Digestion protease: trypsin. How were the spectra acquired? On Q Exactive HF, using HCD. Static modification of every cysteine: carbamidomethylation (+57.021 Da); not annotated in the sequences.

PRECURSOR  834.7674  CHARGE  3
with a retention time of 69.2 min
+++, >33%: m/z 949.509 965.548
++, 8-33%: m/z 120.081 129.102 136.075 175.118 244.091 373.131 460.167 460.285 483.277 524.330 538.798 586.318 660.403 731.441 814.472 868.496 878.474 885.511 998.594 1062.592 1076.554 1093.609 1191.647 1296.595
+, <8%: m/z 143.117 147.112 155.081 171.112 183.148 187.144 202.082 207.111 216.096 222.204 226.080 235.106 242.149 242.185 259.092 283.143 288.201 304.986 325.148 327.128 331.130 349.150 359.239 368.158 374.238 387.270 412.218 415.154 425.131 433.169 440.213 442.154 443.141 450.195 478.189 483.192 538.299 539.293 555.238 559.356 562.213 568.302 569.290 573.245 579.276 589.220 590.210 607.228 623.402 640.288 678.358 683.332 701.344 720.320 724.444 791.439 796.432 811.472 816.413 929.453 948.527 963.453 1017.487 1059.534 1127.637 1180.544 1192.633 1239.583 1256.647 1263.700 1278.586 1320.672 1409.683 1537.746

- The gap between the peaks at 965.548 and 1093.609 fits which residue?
  They sit 128.061 apart, and that matches glutamine (Q) (residue mass 128.059).

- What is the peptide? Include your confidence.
  LKDDQTLDFYGIQPGSTVHVLR
Reliability: 99%

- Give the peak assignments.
  175.118 [y_1]; 288.201 [y_2]; 387.270 [y_3]; 524.330 [y_4]; 623.402 [y_5]; 724.444 [y_6]; 811.472 [y_7]; 868.496 [y_8]; 965.548 [y_9]; 483.277 [y_9 2+]; 1093.609 [y_10]; 1263.700 [y_12]; 242.185 [b_2]; 701.344 [b_6]; 929.453 [b_8]; 1239.583 [b_10]; 1296.595 [b_11]; 1409.683 [b_12]; 1537.746 [b_13]; 948.527 [y_9-NH3]; 538.299 [y_10-H2O 2+]; 538.798 [y_10-NH3 2+]; 683.332 [b_6-H2O]; 1278.586 [b_11-H2O]; 640.288 [b_11-NH3 2+]; 143.117 [internal-GI-CO]; 155.081 [internal-PG]; 171.112 [internal-GI]; 216.096 [internal-DQ-CO]; 242.149 [internal-IQ]; 244.091 [internal-DQ]; 368.158 [internal-FYG]; 460.167 [internal-DDQT]; 120.081 [imm F]; 136.075 [imm Y]
Probable co-eluting peptide: FSNEEIAM(ox)ATVTALR, charge 2, m/z 834.91; its peaks: 235.106 [b_2]; 349.150 [b_3]; 359.239 [y_3]; 460.285 [y_4]; 478.189 [b_4]; 559.356 [y_5]; 607.228 [b_5]; 660.403 [y_6]; 720.320 [b_6]; 731.441 [y_7]; 878.474 [y_8]; 949.509 [y_9]; 1062.592 [y_10]; 1320.672 [y_12]